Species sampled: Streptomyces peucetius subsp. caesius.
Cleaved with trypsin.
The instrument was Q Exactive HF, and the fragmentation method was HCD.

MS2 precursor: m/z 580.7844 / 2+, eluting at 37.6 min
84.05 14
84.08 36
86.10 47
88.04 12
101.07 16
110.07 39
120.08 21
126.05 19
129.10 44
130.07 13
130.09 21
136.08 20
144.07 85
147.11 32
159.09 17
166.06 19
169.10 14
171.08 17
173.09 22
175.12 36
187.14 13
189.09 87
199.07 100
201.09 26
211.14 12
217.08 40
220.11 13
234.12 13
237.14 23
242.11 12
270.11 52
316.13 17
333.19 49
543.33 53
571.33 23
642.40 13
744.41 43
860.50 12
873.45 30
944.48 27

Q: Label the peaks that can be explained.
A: 199.07 b2-H2O, 189.09 a2, 543.33 y4, 270.11 b3-H2O, 333.19 y2, 86.10 Imm-L/I, 129.10 y1-H2O, 744.41 y6, 217.08 b2, 84.08 Imm-K-NH3, 147.11 y1, 873.45 y7, 944.48 y8, 201.09 int AE, 173.09 int TA, 130.09 y1-NH3, 159.09 Imm-W, 84.05 Imm-E-H2O, 211.14 int PL, 88.04 a1

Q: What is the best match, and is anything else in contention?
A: DTAESNPLWK (confident, 99%)

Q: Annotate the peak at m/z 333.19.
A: The identity of the m/z 333.19 peak is y2: the last 2 residues (WK), charge 1+.

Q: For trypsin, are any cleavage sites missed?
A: None were missed.

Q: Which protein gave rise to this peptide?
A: Iron-siderophore ABC transporter substrate-binding protein (OGH68_10130, A0ABY6I4B6), residues 296 to 305.